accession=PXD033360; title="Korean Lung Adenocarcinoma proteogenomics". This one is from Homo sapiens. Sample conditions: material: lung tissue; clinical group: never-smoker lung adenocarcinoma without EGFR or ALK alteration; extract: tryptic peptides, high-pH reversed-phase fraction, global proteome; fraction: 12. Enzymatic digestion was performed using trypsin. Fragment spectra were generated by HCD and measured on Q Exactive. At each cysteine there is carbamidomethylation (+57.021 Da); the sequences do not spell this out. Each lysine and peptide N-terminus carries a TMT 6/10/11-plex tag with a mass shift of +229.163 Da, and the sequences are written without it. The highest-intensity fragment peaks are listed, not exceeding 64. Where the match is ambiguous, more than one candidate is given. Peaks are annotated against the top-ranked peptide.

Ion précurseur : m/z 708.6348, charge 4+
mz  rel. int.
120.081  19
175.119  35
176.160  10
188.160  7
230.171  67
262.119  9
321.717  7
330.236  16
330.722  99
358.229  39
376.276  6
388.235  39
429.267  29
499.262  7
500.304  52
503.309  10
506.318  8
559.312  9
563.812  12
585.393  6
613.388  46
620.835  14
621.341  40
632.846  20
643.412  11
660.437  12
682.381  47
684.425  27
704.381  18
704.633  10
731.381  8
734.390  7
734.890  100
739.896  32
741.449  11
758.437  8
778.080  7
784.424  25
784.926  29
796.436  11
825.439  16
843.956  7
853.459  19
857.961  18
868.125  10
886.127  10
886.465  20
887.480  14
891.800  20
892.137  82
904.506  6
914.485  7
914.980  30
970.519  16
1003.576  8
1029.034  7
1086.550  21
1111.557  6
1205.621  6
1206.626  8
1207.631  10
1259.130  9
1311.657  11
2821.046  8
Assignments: 734.890 is b12^2; 330.722 is y3^2; 230.171 is whole tag; 500.304 is b3; 682.381 is y9^2; 613.388 is b4; 621.341 is y13^3; 358.229 is b1; 388.235 is y4^2; 175.119 is y1; 739.896 is y10^2; 914.980 is b15^2; 429.267 is b2; 784.926 is b13^2+i; 684.425 is b5; 784.424 is b13^2; 1086.550 is b18^2; 632.846 is y8^2; 853.459 is y12^2; 120.081 is imm. F; 704.381 is parent-17^4; 857.961 is b14^2; 825.439 is y20^3; 330.236 is a1; 970.519 is b8; 887.480 is y5-17; 620.835 is b10^2; 660.437 is y3; 563.812 is b9^2; 643.412 is y3-17; 741.449 is b6; 796.436 is y11^2; 704.633 is parent-17^4+i; 262.119 is internal FN; 559.312 is y7^2; 758.437 is y4-17; 731.381 is y10-17^2; 1003.576 is y6; 1029.034 is b17^2; 778.080 is y18^3; 499.262 is internal DRNI; 585.393 is a4; 904.506 is y5
Hits:
1. QAALAGNDRNIDVFNVEDQKR	99%
Modified residues: only the fixed ones | Intensity explained: 80% | From protein: Golgi membrane protein 1 (GOLM1, Q8NBJ4) | Position in protein: 365-385